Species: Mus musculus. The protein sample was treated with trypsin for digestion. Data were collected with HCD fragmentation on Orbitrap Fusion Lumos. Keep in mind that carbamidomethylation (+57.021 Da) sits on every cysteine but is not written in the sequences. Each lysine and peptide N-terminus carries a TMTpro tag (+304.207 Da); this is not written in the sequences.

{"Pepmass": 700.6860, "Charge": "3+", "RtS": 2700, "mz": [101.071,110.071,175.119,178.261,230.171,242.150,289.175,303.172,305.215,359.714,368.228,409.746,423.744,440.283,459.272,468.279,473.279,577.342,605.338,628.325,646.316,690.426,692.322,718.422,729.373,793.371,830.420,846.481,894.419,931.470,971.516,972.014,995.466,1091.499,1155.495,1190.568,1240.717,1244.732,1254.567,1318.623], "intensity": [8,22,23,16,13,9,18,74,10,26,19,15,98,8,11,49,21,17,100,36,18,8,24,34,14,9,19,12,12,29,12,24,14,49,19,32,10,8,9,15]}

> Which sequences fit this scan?
YHIQVCTTTPCM[Oxidation]LR
Confidence in the match: 0.99
Other possibilities: none

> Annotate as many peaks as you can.
101.07 is immonium Q, 110.07 is immonium H, 175.12 is y1, 242.15 is int IQ, 303.17 is b2++, 305.22 is cleaved tag, 359.71 is b3++, 423.74 is b4++, 440.28 is a1, 468.28 is b1, 473.28 is b5++, 577.34 is a2, 605.34 is b2, 628.33 is y5-CH4SO, 690.43 is a3, 692.32 is y5, 718.42 is b3, 729.37 is y6-CH4SO, 793.37 is y6, 830.42 is y7-CH4SO, 846.48 is b4, 894.42 is y7, 931.47 is y8-CH4SO, 995.47 is y8, 1091.50 is y9-CH4SO, 1155.50 is y9, 1190.57 is y10-CH4SO, 1254.57 is y10, 1318.62 is y11-CH4SO

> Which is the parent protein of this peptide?
NADH dehydrogenase [ubiquinone] flavoprotein 2, mitochondrial (Ndufv2, Q9D6J6), residues 129 to 142.